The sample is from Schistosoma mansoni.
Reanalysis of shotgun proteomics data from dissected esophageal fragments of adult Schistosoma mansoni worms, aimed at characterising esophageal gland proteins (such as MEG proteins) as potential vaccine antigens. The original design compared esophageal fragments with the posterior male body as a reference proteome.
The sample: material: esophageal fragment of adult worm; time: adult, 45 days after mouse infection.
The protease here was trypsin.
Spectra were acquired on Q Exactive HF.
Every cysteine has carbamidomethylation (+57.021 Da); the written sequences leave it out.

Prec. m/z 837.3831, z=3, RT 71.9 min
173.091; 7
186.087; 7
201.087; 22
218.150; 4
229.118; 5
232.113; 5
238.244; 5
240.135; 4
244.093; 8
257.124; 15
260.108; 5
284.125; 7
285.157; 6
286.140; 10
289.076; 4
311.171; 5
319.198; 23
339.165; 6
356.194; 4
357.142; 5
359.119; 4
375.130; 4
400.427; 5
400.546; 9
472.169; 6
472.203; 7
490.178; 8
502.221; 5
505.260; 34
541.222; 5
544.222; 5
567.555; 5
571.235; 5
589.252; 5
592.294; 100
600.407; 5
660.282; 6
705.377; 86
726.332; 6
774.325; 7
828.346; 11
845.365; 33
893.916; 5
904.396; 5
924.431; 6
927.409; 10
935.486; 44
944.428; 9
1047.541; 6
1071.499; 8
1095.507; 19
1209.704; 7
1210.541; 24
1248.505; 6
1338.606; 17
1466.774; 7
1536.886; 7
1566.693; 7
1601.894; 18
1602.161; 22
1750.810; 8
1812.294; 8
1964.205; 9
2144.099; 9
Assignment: AESSDVANAVLDGADCVMLSGETAK
How sure: very strong, 99%
Monoisotopic mass: 2509.1312 Da | Share of listed intensity explained: 73% | Residues whose order the peaks leave open: A1-E2, S3-D5, L11-D12, G13-A14, V17-M18, G21-E22, A24-K25
Labelled peaks: a2 = 173.091 | internal AN = 186.087 | b2 = 201.087 | y2 = 218.150 | internal LD = 229.118 | internal CV-28 = 232.113 | internal DGA = 244.093 | internal ANA = 257.124 | internal CV = 260.108 | internal VAN = 285.157 | internal DVA = 286.140 | y3 = 319.198 | internal VANA = 356.194 | b4-18 = 357.142 | internal DGAD = 359.119 | internal DCV = 375.130 | b5-18 = 472.169 | b5 = 490.178 | y5 = 505.260 | b6-18 = 571.235 | b6 = 589.252 | y6 = 592.294 | b7 = 660.282 | y7 = 705.377 | b8 = 774.325 | b9-17 = 828.346 | b9 = 845.365 | b10-17 = 927.409 | y9 = 935.486 | b10 = 944.428 | y10 = 1095.507 | y11 = 1210.541 | y13 = 1338.606 | y15 = 1566.693